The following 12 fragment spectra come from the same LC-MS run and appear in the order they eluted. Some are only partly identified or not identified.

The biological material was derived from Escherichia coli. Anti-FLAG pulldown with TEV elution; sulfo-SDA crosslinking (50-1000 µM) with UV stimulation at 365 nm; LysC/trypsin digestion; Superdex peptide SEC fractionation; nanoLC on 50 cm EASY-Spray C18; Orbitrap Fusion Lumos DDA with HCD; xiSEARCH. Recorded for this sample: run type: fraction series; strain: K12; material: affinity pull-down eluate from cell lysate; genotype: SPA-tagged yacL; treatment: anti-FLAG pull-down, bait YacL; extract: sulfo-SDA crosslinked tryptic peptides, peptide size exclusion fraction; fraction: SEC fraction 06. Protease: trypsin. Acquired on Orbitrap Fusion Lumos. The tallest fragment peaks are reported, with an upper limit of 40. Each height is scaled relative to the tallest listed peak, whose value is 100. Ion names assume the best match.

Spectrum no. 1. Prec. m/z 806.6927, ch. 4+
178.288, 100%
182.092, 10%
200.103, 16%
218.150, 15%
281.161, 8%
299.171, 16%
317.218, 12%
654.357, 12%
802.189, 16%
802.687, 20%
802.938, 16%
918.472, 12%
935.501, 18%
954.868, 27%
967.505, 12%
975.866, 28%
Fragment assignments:
- y2, 218.15
- y3, 317.22
- y20^2+, 967.51
- y29^3+, 975.87
- b2, 200.10
- b3, 299.17
- b2-H2O, 182.09
- b3-H2O, 281.16
- b9-NH3, 935.50
- precursor-H2O^4+, 802.19
- internal-PTLRAD, 654.36
Proposed sequence: QAVPTLRADKPLVGTGM[Oxidation]ERAVAVDSGVTAVAK (0.60)

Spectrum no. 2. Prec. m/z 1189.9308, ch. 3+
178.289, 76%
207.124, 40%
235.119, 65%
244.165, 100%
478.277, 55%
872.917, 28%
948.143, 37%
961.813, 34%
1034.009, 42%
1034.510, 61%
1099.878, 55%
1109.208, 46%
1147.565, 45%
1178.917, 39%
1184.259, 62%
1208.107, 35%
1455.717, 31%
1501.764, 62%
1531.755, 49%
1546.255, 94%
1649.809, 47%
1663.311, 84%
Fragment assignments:
- y2, 244.17
- y4, 478.28
- y15, 1649.81
- y18^2+, 1034.01
- b13, 1501.76
- b26-NH3^2+, 1455.72
- precursor-NH3^3+, 1184.26
- y18^2+ isotope, 1034.51
Proposed sequence: AFLEGRLTQEQLDNFRQEVHGNGLSSYPHPK (0.60)

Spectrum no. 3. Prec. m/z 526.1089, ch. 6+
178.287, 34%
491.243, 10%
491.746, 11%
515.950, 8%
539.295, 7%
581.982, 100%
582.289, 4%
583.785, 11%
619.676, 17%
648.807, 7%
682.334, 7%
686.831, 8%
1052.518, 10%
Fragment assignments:
- y15^3+, 539.30
- y17^3+, 581.98
- y18^3+, 619.68
- b6, 682.33
- b9^2+, 491.24
- b10, 1052.52
- b11^2+, 583.79
- b17^3+, 582.29
- b9^2+ isotope, 491.75
Proposed sequence: AM[Oxidation]VQHVIDAANELGAAHVHLVYGHGGDLLK (0.90)
PTMs: oxidation on M2; Chemical formula: C139H219N41O41S; Matched intensity: 76%; Backbone bonds with an ion: 8 of 29; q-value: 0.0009

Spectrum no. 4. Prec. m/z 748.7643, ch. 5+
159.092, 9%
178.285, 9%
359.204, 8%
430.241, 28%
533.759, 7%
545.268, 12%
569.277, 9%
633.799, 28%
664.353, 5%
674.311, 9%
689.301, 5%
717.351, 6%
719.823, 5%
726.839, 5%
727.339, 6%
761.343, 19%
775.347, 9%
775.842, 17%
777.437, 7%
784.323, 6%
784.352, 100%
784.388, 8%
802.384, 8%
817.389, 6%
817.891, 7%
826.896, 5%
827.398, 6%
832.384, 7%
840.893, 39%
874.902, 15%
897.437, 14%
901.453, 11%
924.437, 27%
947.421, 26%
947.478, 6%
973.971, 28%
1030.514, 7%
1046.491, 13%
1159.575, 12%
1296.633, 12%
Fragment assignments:
- y3, 359.20
- y4, 430.24
- y5, 545.27
- y6, 674.31
- y7, 761.34
- y8, 947.42
- y9, 1046.49
- y10, 1159.58
- y11, 1296.63
- y12^2+, 717.35
- y14^2+, 817.39
- y15^2+, 874.90
- y16^2+, 924.44
- y17^2+, 973.97
- y18^2+, 1030.51
- b5, 664.35
- b6, 777.44
- b8^2+, 533.76
- b9^2+, 569.28
- b10^2+, 633.80
- b11^2+, 726.84
- b12^2+, 784.35
- b13^2+, 840.89
- b14^2+, 897.44
- b12-H2O^2+, 775.35
- b12-NH3^2+, 775.84
- b13-NH3^2+, 832.38
- Imm-W, 159.09
- b11^2+ isotope, 727.34
- y14^2+ isotope, 817.89
Proposed sequence: QRLEHLC[Carbamidomethyl]EAEWDLLVVDEAHHLVWSEDAPSR (0.98)
PTMs: carbamidomethylation on C7; Chemical formula: C164H247N47O52S; Matched intensity: 88%; Backbone bonds with an ion: 22 of 30; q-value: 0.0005

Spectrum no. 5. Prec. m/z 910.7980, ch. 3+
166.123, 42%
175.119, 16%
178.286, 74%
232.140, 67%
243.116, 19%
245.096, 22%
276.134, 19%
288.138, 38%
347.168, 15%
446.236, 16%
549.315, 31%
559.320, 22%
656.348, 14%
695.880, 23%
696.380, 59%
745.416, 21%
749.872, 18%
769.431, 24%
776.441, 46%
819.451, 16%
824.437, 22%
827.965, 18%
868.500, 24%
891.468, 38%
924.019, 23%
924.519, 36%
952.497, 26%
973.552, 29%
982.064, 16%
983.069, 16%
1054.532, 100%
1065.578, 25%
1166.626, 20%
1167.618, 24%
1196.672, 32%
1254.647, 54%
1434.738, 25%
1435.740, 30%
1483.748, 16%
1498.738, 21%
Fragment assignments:
- y1, 175.12
- y5, 549.32
- y7, 776.44
- y8, 891.47
- y8^2+, 446.24
- y9, 1054.53
- y10, 1167.62
- y11, 1254.65
- y13, 1498.74
- y13^2+, 749.87
- b3, 288.14
- y13-CH4SO, 1434.74
- b12-H2O^2+, 656.35
- internal-AFG, 276.13
- y13-CH4SO isotope, 1435.74
Proposed sequence: VGMVFQKPTPFPM[Oxidation]SIYDNIAFGVR (0.90)
PTMs: oxidation on M13; Chemical formula: C127H192N30O33S2; Matched intensity: 41%; Backbone bonds with an ion: 9 of 23; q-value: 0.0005

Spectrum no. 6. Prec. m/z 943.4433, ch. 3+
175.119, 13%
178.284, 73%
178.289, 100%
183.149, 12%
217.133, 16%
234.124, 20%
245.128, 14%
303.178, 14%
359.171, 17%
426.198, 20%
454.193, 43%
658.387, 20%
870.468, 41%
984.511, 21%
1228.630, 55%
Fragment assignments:
- y1, 175.12
- y2, 303.18
- y5, 658.39
- y7, 870.47
- y8, 984.51
- y10, 1228.63
- a2, 234.12
- internal-PFN, 359.17
Proposed sequence: NFQFASHM[Oxidation]VM[Oxidation]FDLPFNPDLLEQR (0.90)
PTMs: oxidation on M8 and oxidation on M10; Chemical formula: C128H186N32O37S2; Matched intensity: 42%; Backbone bonds with an ion: 6 of 22; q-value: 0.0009

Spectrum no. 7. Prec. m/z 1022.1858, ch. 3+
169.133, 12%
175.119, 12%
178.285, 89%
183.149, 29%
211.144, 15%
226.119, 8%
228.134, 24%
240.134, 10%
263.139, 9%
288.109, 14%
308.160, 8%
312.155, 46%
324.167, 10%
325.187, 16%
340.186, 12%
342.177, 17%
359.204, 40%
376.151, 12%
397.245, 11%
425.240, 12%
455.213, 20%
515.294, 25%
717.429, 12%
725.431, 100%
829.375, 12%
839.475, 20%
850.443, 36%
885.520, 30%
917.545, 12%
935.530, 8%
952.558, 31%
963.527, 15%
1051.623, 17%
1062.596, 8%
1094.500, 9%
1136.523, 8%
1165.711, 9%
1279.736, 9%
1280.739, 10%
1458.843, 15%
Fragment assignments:
- y1, 175.12
- y3, 359.20
- y5, 515.29
- y7, 725.43
- y8, 839.48
- y9, 952.56
- y10, 1051.62
- y12, 1279.74
- b2, 228.13
- b3, 325.19
- y3-NH3, 342.18
- y9-NH3, 935.53
- y14-NH3, 1458.84
- b3-NH3, 308.16
- internal-PI-CO, 183.15
- internal-PI, 211.14
- internal-PVD, 312.16
- internal-PIE, 340.19
- internal-PYD, 376.15
- internal-PVDI, 425.24
- internal-PIED, 455.21
- y12 isotope, 1280.74
Proposed sequence: INPIEDMPYDENGTPVDIVLNPLGVPSR (0.90)
PTMs: none; Chemical formula: C135H214N34O45S; Matched intensity: 61%; Backbone bonds with an ion: 10 of 27; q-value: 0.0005

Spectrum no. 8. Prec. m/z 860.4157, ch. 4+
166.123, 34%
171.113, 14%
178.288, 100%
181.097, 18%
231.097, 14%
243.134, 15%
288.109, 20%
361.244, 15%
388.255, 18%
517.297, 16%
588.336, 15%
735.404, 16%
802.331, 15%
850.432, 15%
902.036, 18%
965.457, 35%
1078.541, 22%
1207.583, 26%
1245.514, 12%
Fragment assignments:
- y3, 388.26
- y4, 517.30
- y5, 588.34
- y6, 735.40
- y7, 850.43
- y8, 965.46
- y9, 1078.54
- y10, 1207.58
- b7, 802.33
- b10, 1245.51
- internal-VA, 171.11
- internal-IE, 243.13
Proposed sequence: ENSEDAREWQSGTFVAPTLIELDDFAELQK (0.90)
PTMs: none; Chemical formula: C151H228N38O54; Matched intensity: 50%; Backbone bonds with an ion: 10 of 29; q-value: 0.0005

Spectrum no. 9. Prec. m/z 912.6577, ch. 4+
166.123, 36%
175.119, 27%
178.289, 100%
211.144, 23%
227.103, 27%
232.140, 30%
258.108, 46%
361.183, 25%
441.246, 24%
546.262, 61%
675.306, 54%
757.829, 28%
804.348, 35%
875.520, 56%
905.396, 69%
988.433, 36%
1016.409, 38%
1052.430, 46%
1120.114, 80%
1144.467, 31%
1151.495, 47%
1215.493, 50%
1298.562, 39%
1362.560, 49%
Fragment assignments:
- y1, 175.12
- y2, 232.14
- y3, 361.18
- y5, 546.26
- y6, 675.31
- y7, 804.35
- y8, 905.40
- y9, 1052.43
- y10, 1215.49
- y11, 1362.56
- b5, 441.25
- b10, 1016.41
- b12, 1144.47
- y9-CH4SO, 988.43
- y10-CH4SO, 1151.50
- y11-CH4SO, 1298.56
- internal-QE, 258.11
Proposed sequence: AALNADC[Carbamidomethyl]DGQAGLQELAGNATMLFYM[Oxidation]TEEGQEGR (0.90)
PTMs: carbamidomethylation on C7 and oxidation on M26; Chemical formula: C150H235N43O57S3; Matched intensity: 67%; Backbone bonds with an ion: 13 of 33; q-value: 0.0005

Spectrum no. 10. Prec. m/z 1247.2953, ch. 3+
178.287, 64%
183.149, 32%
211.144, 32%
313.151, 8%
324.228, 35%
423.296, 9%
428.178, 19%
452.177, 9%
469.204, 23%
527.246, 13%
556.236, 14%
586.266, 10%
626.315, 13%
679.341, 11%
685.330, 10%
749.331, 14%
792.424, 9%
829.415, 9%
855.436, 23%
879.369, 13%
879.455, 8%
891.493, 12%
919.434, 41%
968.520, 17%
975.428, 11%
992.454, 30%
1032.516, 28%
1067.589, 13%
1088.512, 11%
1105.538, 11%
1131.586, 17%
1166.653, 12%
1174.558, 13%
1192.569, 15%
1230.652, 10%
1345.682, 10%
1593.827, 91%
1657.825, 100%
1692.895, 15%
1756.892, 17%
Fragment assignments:
- y4, 586.27
- y5, 749.33
- y7, 919.43
- y8, 1032.52
- y9, 1131.59
- y10, 1230.65
- y11, 1345.68
- y14, 1657.83
- y14^2+, 829.42
- y15, 1756.89
- b8, 879.37
- b9, 992.45
- b10, 1105.54
- b11, 1192.57
- y5-CH4SO, 685.33
- y7-CH4SO, 855.44
- y8-CH4SO, 968.52
- y9-CH4SO, 1067.59
- y10-CH4SO, 1166.65
- y14-CH4SO, 1593.83
- y15-CH4SO, 1692.90
- b9-NH3, 975.43
- b10-NH3, 1088.51
- b11-H2O, 1174.56
- internal-PI-CO, 183.15
- internal-PI, 211.14
- internal-PSQ, 313.15
- internal-PII, 324.23
- internal-PIIV, 423.30
- internal-PSQD, 428.18
- internal-PANGE, 469.20
- internal-PSQDV, 527.25
- internal-PSQDVV, 626.32
Proposed sequence: ALMM[Oxidation]STNNILSPANGEPIIVPSQDVVLGLYYM[Oxidation]TR (0.50); or ALM[Oxidation]MSTNNILSPANGEPIIVPSQDVVLGLYYM[Oxidation]TR (0.40)

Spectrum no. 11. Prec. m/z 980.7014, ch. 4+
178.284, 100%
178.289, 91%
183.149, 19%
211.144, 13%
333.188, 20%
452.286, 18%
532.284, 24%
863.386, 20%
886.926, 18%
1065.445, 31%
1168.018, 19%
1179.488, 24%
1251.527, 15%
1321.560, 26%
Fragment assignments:
- y3, 333.19
- y5, 532.28
- y8, 863.39
- y10, 1065.45
- y11, 1179.49
- y13, 1321.56
- y17^2+, 886.93
- internal-PLLQ, 452.29
Proposed sequence: LSNDELNM[Oxidation]LGEMIGEQDIEPLLQAANSDSEDAQSAR (0.30); or LSNDELNMLGEM[Oxidation]IGEQDIEPLLQAANSDSEDAQSAR (0.30)

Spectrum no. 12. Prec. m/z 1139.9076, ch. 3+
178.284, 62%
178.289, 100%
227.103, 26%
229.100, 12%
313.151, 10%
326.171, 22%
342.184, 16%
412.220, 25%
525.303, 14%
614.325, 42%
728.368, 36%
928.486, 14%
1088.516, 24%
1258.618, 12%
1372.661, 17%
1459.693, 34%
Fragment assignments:
- y5, 614.33
- y6, 728.37
- y8, 928.49
- y9, 1088.52
- y11, 1258.62
- y12, 1372.66
- y13, 1459.69
- y7-H2O^2+, 412.22
- internal-PE, 227.10
- internal-PM, 229.10
- internal-PSQ, 313.15
- internal-PEV, 326.17
- internal-IPM, 342.18
- internal-PSQVI, 525.30
Proposed sequence: GTSVYFPSQVIPMLPEVLSNGLC[Carbamidomethyl]SLNPQVDR (0.60)